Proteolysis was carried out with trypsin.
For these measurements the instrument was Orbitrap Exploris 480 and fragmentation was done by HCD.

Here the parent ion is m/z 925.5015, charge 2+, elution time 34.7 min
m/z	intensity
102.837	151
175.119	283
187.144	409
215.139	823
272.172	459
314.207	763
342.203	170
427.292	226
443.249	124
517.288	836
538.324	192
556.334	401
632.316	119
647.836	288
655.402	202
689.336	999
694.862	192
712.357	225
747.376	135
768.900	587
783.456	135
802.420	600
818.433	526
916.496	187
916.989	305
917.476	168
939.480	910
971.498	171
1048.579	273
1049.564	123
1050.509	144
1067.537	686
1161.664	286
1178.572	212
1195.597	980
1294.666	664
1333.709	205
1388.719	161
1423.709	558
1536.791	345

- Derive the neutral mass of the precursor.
  Result 1848.988 Da; calc: (m/z − 1.00728) × 2.

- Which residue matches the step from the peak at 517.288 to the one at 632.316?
  It works out to 115.028, which fits aspartate (D) (residue mass 115.027).

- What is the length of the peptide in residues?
  Length: 16 residues.

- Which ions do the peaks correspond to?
  y1 +R at 175.119 | y4 +GWV at 517.288 | y5 +D at 632.316 | y6 +G at 689.336 | y7 +I at 802.420 | y8 +H at 939.480 | y9 +Q at 1067.537 | y10 +Q at 1195.597 | y11 +V at 1294.666 | y11^2 at 647.836 | y12 +E at 1423.709 | y12^2 at 712.357 | y13 +L at 1536.791 | y13^2 at 768.900 | y14^2 +V at 818.433 | b2 +TL at 215.139 | b3 +V at 314.207 | b4 +L at 427.292 | b5 +E at 556.334 | b6 +V at 655.402 | b7 +Q at 783.456 | b9 +QH at 1048.579 | b10 +I at 1161.664 | b12 +GD at 1333.709 | y9-NH3 at 1050.509 | y10-NH3 at 1178.572 | b5-H2O at 538.324 | a2 at 187.144 | precursor-H2O^2 at 916.496 | precursor-NH3^2 at 916.989 | VLE internal at 342.203

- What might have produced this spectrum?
  TLVLEVQQHIGDGWVR, confident

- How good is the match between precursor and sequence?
  Against the calculated m/z of 925.4996, the error is +2.1 ppm.